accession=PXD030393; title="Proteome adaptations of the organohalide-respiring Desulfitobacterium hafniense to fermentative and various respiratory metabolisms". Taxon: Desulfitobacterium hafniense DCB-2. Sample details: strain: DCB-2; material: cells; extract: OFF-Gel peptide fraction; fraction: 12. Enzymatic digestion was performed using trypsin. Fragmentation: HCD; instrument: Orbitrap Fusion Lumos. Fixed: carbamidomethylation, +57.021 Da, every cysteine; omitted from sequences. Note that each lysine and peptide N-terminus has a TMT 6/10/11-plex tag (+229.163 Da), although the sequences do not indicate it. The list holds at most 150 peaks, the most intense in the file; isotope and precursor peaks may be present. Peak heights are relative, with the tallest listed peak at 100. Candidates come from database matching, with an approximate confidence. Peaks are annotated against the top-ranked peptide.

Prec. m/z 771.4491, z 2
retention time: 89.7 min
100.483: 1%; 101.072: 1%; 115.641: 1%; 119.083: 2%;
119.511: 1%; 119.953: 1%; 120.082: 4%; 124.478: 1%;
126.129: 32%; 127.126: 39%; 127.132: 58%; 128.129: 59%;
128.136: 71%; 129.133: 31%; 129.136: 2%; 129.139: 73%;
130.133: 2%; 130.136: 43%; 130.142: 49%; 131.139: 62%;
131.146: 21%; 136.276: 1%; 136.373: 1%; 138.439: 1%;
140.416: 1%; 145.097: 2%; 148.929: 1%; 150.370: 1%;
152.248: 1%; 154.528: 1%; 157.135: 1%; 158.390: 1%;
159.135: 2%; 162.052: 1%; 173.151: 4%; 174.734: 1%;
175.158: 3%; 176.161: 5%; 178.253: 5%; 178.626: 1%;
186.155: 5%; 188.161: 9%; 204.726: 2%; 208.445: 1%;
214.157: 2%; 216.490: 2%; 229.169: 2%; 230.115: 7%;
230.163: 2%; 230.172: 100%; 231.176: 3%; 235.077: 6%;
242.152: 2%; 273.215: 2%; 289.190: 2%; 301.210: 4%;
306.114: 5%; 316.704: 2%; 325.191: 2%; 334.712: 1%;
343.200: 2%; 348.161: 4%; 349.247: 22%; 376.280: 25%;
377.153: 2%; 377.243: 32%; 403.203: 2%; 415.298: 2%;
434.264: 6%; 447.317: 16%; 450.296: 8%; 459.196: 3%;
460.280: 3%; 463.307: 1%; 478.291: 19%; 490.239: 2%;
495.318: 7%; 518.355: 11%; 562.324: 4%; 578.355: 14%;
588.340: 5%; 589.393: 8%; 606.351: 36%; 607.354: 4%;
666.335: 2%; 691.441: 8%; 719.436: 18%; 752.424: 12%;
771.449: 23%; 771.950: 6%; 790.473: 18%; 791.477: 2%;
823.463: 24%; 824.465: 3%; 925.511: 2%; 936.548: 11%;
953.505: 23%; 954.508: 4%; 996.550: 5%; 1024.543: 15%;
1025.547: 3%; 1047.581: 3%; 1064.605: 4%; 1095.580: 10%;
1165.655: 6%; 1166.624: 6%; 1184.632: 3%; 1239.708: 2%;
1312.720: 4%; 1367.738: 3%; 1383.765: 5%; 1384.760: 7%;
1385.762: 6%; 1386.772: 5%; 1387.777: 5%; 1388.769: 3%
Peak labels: 376.280 -> y(1), 447.317 -> y(2), 518.355 -> y(3), 589.393 -> y(4), 752.424 -> y(5), 823.463 -> y(6), 936.548 -> y(7), 1064.605 -> y(8), 1165.655 -> y(9), 377.243 -> b(1), 478.291 -> b(2), 606.351 -> b(3), 719.436 -> b(4), 790.473 -> b(5), 953.505 -> b(6), 1024.543 -> b(7), 1095.580 -> b(8), 1166.624 -> b(9), 1047.581 -> y(8)-NH3, 460.280 -> b(2)-H2O, 588.340 -> b(3)-H2O, 349.247 -> a(1), 450.296 -> a(2), 578.355 -> a(3), 691.441 -> a(4), 925.511 -> a(6), 996.550 -> a(7), 771.449 -> precursor^2, 214.157 -> internal-QL-CO, 230.115 -> internal-TQ, 235.077 -> internal-AM(+31.99), 242.152 -> internal-QL, 306.114 -> internal-AM(+31.99)A, 325.191 -> internal-TQL-H2O, 343.200 -> internal-TQL, 348.161 -> internal-LAM(+31.99), 377.153 -> internal-AM(+31.99)AA, 101.072 -> Imm-Q, 120.082 -> Imm-F, 230.172 -> cleaved tag, 126.129 -> reporter, 127.126 -> reporter, 127.132 -> reporter, 128.129 -> reporter, 128.136 -> reporter, 129.133 -> reporter, 129.136 -> reporter, 129.139 -> reporter, 130.133 -> reporter, 130.136 -> reporter, 130.142 -> reporter, 131.139 -> reporter, 131.146 -> reporter, 231.176 -> cleaved tag isotope, 607.354 -> b(3) isotope, 771.950 -> precursor^2 isotope, 791.477 -> b(5) isotope, 824.465 -> y(6) isotope, 954.508 -> b(6) isotope, 1025.547 -> b(7) isotope
Putative peptide: FTQLAM(+31.99)AAAK (fairly confident)
Calculated mass: 1540.8689 Da | Precursor mass error: +9.6 ppm | Backbone bonds with an ion: 9 of 9 | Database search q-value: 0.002 | Order taken from the database: none